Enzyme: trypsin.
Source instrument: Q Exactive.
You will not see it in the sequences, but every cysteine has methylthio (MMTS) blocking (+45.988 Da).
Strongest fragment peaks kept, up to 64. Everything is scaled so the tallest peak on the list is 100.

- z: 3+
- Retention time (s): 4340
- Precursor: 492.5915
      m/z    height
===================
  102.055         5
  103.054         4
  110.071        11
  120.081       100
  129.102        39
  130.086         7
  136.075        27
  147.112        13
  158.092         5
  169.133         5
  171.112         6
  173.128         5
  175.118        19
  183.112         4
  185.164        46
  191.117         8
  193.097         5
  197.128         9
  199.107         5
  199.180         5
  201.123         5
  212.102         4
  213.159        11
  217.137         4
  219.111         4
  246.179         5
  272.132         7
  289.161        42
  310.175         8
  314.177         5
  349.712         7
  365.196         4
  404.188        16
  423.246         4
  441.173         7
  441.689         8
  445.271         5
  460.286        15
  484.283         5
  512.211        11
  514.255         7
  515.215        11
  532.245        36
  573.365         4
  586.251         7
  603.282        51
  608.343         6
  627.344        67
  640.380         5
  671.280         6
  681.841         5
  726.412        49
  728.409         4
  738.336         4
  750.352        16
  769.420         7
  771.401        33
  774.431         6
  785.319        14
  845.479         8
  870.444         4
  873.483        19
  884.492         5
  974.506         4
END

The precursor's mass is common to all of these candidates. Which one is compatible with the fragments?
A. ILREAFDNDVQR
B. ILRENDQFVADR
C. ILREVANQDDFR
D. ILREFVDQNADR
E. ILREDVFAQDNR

E, which is ILREDVFAQDNR. b and y ions matched in the spectrum: 2 for A, 2 for B, 3 for C, 4 for D and 11 for E.

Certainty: 0.99
Identified fragments: imm(F) (120.08), b5 (627.34), y5 (603.28), b6 (726.41), y2 (289.16), y4 (532.25), b7 (873.48), y1 (175.12), y6 (750.35), y3 (404.19), y4-NH3 (515.22), int(FA-CO) (191.12), y5-NH3 (586.25), y2-NH3 (272.13), imm(E) (102.06), y11²⁺ (681.84), b5²⁺ (314.18), a2 (199.18), y1-NH3 (158.09), int(FA) (219.11)